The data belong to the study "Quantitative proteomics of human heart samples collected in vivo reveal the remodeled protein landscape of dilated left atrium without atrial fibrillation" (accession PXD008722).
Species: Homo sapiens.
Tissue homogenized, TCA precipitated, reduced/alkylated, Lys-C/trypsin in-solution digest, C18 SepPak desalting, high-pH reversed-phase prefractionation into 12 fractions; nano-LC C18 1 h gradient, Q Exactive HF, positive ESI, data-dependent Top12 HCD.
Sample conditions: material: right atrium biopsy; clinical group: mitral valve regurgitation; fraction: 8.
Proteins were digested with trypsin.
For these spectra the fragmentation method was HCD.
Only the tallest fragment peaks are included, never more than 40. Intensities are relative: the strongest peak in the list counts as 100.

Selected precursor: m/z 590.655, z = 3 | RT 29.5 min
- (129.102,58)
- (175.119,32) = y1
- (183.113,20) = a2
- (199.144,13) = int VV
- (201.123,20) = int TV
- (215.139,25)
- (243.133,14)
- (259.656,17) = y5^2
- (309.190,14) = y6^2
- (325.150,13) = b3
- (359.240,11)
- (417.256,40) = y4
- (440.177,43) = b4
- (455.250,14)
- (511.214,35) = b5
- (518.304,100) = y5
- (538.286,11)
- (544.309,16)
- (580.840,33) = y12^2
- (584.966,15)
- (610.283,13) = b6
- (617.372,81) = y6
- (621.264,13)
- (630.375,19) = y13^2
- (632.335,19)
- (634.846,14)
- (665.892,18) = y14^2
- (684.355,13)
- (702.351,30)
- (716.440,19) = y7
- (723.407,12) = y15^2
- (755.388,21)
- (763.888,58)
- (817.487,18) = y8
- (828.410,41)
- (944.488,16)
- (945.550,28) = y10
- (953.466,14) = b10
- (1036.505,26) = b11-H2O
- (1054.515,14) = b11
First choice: [Gln->pyro-Glu]-QVNDAVSKGATVVTGGKR (firm)
PTMs: cyclisation to pyroglutamate on the N-terminus
Molecular formula: C74H128N24O26
Monoisotopic mass: 1768.9432 Da
Intensity explained: 62%
Bonds covered: 11 of 17
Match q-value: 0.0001
From protein: Succinate-semialdehyde dehydrogenase, mitochondrial (ALDH5A1, P51649)
Organism: Homo sapiens
Order taken from the database: Q1-N3, S7-K8, G9-A10, G15-K17